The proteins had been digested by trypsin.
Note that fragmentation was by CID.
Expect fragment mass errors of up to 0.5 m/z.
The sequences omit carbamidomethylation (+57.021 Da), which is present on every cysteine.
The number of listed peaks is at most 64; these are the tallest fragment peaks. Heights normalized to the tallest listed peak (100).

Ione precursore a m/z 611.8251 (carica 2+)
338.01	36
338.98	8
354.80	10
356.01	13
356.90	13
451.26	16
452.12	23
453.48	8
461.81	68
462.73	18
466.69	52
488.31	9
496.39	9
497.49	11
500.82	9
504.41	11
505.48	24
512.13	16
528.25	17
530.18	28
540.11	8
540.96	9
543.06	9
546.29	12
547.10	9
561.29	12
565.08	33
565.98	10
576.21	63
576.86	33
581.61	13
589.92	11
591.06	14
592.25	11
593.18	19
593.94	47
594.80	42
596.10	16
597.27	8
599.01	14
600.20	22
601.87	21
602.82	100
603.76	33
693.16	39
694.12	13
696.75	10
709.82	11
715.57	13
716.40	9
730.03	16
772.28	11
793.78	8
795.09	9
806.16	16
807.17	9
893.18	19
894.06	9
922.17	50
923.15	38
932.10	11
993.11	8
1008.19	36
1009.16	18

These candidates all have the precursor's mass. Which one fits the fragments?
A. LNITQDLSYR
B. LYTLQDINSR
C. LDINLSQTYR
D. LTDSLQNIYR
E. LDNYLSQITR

Final answer: D, LTDSLQNIYR.

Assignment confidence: 99%
Identified fragments:
- 338.01: y2
- 451.26: y3
- 512.13: b5-H2O
- 530.18: b5
- 565.08: y4
- 565.98: y4 13C
- 602.82: parent-H2O^2
- 693.16: y5
- 694.12: y5 13C
- 772.28: b7
- 806.16: y6
- 807.17: y6 13C
- 893.18: y7
- 894.06: y7 13C
- 1008.19: y8
- 1009.16: y8 13C